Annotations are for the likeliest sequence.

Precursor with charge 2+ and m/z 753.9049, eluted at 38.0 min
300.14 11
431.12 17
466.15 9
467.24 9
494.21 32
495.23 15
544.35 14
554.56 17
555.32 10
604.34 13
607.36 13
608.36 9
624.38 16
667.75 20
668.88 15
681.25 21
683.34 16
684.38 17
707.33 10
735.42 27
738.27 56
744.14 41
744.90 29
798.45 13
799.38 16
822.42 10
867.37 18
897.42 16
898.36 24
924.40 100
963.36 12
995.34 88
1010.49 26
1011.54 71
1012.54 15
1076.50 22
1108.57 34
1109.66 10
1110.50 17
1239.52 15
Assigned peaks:
| m/z | ion |
|---|---|
| 431.12 | y3 +YSR(+6.02) |
| 544.35 | y4 +L |
| 681.25 | y5 +H |
| 738.27 | y6 +G |
| 867.37 | y7 +E |
| 924.40 | y8 +G |
| 995.34 | y9 +A |
| 1108.57 | y10 +L |
| 604.34 | y11++ +V |
| 300.14 | b3 +VAE |
| 963.36 | b10 |
| 1076.50 | b11 +L |
| 1239.52 | b12 +Y |
| 494.21 | b5-H2O |
| 1109.66 | y10 isotope |
Proposed sequence: VAEVLAGEGHLYSR(+6.02) (confidence 99%)
Mods: a heavy SILAC label on R14
Chemical formula: C60[13C]6H105N19O21
Calculated monoisotopic mass: 1505.7934 Da
Bonds covered: 10 of 13
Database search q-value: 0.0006
Protein match: Fatty acid synthase (Fasn, P19096)
Precursor neutral mass: 1505.795 Da
Order not shown by the fragments: V1-E3, S13-R14

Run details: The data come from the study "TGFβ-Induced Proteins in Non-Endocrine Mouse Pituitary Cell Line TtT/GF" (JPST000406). Material from Mus musculus was analysed. Conditions of this sample: strain: TtT/GF; material: cultured cells; silac mix: vehicle (light) and TGFβ (heavy); fraction: fraction 9. Digestion protease: trypsin. Source instrument: LTQ Orbitrap. MS2 resolution: low (0.5 m/z tolerance).